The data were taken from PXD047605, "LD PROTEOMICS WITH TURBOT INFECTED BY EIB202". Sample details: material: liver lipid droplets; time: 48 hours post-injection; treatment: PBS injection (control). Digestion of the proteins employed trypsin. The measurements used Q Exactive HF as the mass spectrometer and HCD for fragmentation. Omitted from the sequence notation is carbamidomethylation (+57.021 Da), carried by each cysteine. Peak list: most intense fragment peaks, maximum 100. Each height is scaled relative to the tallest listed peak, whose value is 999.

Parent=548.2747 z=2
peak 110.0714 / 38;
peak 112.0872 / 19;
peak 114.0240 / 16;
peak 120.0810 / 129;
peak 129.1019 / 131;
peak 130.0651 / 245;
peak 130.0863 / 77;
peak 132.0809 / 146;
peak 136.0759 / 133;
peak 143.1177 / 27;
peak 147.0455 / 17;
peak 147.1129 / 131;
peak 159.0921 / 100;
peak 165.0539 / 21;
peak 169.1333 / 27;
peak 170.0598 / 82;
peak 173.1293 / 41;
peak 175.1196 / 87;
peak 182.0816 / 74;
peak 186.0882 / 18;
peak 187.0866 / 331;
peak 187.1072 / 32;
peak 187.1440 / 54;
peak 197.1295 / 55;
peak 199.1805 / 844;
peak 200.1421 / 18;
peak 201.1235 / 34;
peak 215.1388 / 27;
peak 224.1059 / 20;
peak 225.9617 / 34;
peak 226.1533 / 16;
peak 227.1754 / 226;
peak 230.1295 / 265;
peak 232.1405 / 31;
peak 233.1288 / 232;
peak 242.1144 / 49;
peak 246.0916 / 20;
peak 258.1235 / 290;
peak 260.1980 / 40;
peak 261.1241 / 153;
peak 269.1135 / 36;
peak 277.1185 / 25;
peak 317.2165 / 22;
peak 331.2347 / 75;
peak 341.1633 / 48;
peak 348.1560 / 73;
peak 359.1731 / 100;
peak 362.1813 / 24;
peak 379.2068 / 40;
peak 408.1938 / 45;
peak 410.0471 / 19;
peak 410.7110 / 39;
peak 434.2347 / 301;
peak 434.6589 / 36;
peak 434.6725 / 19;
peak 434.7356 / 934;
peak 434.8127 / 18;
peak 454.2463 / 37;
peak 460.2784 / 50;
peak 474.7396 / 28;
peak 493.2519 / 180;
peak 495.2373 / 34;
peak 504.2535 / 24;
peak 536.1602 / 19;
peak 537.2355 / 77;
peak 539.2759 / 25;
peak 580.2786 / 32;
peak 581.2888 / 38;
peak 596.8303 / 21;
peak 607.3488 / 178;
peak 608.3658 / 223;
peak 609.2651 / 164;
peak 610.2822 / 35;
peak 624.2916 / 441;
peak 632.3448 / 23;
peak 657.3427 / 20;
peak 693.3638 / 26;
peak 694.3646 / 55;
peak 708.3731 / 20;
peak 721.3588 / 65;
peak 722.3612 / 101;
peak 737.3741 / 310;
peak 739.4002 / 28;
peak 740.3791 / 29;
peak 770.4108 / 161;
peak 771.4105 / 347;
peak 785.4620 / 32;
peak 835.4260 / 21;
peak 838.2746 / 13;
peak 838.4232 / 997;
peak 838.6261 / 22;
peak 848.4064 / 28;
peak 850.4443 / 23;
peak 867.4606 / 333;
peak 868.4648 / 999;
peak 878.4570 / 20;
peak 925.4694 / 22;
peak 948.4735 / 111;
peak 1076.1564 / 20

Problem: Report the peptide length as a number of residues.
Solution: It contains 9 residues.

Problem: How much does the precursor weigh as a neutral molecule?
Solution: 1094.535 Da = 2 × (m/z − 1.00728).

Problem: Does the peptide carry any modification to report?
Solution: None.

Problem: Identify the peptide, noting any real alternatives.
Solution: AWTLMNFGR (prob. 0.99)

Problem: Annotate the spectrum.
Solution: 112.0872 = imm(R-NH3); 120.0810 = imm(F); 159.0921 = imm(W); 175.1196 = y1+; 230.1295 = a2+; 232.1405 = y2+; 258.1235 = b2+; 341.1633 = b3-H2O+; 359.1731 = b3+; 362.1813 = y3-NH3+; 379.2068 = y3+; 410.7110 = y7-H2O++; 454.2463 = b4-H2O+; 493.2519 = y4+; 624.2916 = y5+; 737.3741 = y6+; 838.4232 = y7+
Looks chimeric with: IIPYFEALK, 2+, precursor 547.32. Ions: 147.1129 = y1+; 227.1754 = b2+; 260.1980 = y2+; 331.2347 = y3+; 460.2784 = y4+; 607.3488 = y5+; 770.4108 = y6+; 867.4606 = y7+